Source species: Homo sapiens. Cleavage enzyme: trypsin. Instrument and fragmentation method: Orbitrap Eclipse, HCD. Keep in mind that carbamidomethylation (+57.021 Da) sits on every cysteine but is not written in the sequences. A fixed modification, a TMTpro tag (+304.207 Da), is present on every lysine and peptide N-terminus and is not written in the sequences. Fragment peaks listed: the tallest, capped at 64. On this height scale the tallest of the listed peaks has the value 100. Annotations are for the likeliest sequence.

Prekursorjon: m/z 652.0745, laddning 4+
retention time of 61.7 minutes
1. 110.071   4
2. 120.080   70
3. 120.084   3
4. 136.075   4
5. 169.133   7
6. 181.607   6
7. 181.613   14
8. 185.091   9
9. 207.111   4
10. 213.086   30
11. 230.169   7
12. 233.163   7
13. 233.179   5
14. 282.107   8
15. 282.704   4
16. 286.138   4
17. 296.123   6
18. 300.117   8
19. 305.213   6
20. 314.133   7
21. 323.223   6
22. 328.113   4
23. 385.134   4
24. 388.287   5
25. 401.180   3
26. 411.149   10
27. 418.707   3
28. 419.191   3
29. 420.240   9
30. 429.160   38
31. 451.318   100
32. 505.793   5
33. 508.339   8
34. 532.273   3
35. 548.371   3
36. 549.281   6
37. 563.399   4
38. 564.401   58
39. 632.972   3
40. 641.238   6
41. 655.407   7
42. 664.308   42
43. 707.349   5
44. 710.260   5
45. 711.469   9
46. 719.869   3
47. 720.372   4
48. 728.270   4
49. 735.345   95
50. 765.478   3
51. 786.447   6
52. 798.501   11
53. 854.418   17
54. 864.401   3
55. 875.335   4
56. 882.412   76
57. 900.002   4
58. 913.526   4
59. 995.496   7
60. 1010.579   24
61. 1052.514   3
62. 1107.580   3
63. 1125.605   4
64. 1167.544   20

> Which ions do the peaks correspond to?
451.32 = y1+, 735.35 = b4+, 882.41 = b5+, 120.08 = immonium F, 564.40 = y2+, 664.31 = b3+, 429.16 = int DPDT, 213.09 = int DP, 1010.58 = y6+, 1167.54 = b8+, 854.42 = a5+, 798.50 = y4+, 420.24 = b1+, 185.09 = int DP-CO, 711.47 = y3+, 300.12 = int PDS, 282.11 = int PDS-H2O, 995.50 = b6+, 314.13 = int PDT, 305.21 = whole tag, 296.12 = int PDT-H2O, 549.28 = b2+, 641.24 = int PDTDPD, 707.35 = a4+, 505.79 = y6++, 282.70 = y2++, 286.14 = int LGD, 385.13 = int GDPD, 328.11 = int DPD, 720.37 = y10++ isotope, 913.53 = y5+, 1125.61 = y7+, 1052.51 = b7+, 719.87 = y10++, 864.40 = b5-H2O+

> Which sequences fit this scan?
1. DEDAFLGDPDTDPDSFLK (firm)

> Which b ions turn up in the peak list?
b1, b2, b3, b4, b5, b6, b7 and b8.